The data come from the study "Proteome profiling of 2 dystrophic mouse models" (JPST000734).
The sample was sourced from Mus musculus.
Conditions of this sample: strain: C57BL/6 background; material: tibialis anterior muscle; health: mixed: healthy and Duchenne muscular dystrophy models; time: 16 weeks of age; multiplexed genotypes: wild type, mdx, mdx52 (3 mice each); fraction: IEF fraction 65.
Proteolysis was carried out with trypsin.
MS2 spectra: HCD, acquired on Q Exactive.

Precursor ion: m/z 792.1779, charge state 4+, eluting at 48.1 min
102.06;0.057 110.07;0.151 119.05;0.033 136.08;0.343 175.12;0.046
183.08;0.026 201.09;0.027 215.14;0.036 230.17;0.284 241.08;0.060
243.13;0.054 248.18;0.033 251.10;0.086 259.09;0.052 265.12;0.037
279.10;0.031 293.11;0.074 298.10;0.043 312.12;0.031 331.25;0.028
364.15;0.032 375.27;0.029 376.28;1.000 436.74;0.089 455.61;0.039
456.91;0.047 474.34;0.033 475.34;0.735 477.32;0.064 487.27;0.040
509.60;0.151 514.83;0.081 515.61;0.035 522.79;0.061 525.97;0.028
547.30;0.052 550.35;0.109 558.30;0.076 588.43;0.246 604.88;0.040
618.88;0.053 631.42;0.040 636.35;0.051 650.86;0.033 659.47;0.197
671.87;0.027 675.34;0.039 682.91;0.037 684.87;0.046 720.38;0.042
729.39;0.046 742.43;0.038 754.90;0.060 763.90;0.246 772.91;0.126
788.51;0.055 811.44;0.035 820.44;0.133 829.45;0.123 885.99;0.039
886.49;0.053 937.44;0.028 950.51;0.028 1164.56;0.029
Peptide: (+229.16)-NK(+229.16)H(+15.99)GETSASASLLEEADYEALVK(+229.16) - very weak, 35%
Peaks accounted for: 376.28 -> y1, 475.34 -> y2, 136.08 -> imm(Y), 230.17 -> intact tag, 763.90 -> b11-H2O++, 588.43 -> y3, 659.47 -> y4, 110.07 -> imm(H), 820.44 -> b12-H2O++, 772.91 -> b11++, 829.45 -> b12++, 251.10 -> DY-CO internal, 293.11 -> YE internal, 241.08 -> EE-H2O internal, 102.06 -> imm(E), 788.51 -> y5, 243.13 -> LE internal, 886.49 -> b13++ iso1, 259.09 -> EE internal, 684.87 -> b9-H2O++, 729.39 -> b10++, 720.38 -> b10-H2O++, 885.99 -> b13++, 265.12 -> YE-CO internal, 215.14 -> LE-CO internal, 515.61 -> b11+++, 364.15 -> YEA internal, 279.10 -> DY internal, 950.51 -> b14++, 201.09 -> EA internal, 183.08 -> EA-H2O internal